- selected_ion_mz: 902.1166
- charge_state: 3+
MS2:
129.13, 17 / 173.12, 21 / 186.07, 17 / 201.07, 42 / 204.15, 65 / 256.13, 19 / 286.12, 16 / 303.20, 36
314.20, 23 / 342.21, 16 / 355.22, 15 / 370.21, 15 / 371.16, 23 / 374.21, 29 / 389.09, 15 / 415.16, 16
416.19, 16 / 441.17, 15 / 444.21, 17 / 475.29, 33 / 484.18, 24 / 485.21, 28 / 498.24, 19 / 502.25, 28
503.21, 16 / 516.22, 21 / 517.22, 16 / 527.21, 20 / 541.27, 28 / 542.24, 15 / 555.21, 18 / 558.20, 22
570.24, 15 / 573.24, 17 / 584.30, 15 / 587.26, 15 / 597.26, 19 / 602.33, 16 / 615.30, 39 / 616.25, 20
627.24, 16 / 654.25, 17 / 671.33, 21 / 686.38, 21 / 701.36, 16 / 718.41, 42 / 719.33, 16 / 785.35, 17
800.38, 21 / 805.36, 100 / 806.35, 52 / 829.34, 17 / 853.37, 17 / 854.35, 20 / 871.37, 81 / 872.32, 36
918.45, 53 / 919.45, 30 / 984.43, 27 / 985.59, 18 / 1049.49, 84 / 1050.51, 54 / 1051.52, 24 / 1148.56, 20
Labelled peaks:
y2 +GK	204.15
y3 +V	303.20
y4 +A	374.21
y5 +T	475.29
y8 +SNE	805.36
y9 +L	918.45
y10 +M	1049.49
y11 +V	1148.56
b2 +AE	201.07
b3 +I	314.20
b5 +SD	516.22
b6 +V	615.30
b8 +AN	800.38
b9 +A	871.37
b10 +I	984.43
y1-H2O	129.13
y2-H2O	186.07
y7-NH3	701.36
b5-H2O	498.24
b6-H2O	597.26
b9-H2O	853.37
b9-NH3	854.35
a2	173.12
a3 or y3-NH3	286.12
y6-NH3 or a6	587.26
y7 or y14²⁺	718.41
b6+i	616.25
y8+i	806.35
b9+i	872.32
y9+i	919.45
b10+i	985.59
y10+i	1050.51
Sequence: AEISDVANAIIDGTDAVMLSNETAVGK
Confidence in the match: secure
Calculated mass: 2703.3273 Da; Precursor mass error: +0.3 ppm; Matched intensity: 65%; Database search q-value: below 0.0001; Taxon: Trichodesmium erythraeum

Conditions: In terms of species, the sample is from Trichodesmium erythraeum IMS101. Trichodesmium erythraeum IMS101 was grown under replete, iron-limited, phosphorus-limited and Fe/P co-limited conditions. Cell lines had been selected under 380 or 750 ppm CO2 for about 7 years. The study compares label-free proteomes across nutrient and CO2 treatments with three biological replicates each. Sample details: strain: IMS101. Proteins were digested with trypsin. Measurements were performed with Orbitrap Fusion as the instrument. MS2 resolution: low (0.5 m/z tolerance).